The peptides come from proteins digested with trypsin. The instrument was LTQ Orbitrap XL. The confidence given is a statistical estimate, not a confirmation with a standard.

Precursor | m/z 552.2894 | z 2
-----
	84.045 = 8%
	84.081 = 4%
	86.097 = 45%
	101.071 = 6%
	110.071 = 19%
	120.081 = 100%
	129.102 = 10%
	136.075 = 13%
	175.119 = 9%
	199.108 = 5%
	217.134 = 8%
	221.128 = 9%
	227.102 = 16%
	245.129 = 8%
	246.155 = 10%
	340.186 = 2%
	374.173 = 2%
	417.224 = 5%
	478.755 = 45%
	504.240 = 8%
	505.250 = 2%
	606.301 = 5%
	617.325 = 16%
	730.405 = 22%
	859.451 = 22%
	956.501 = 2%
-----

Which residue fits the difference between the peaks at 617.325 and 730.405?
The gap amounts to 113.080; the matching residue is leucine or isoleucine (L/I) at residue mass 113.084.

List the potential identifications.
FPELLEEAR
Certainty: 0.99

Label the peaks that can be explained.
[(84.045, "imm(E-H2O)"), (86.097, "imm(L/I)"), (120.081, "imm(F)"), (175.119, "y(1)+"), (199.108, "int PE-CO"), (217.134, "a(2)+"), (227.102, "int PE"), (245.129, "b(2)+"), (246.155, "y(2)+"), (340.186, "int PEL"), (374.173, "b(3)+"), (478.755, "y(8)++"), (504.240, "y(4)+"), (617.325, "y(5)+"), (730.405, "y(6)+"), (859.451, "y(7)+"), (956.501, "y(8)+")]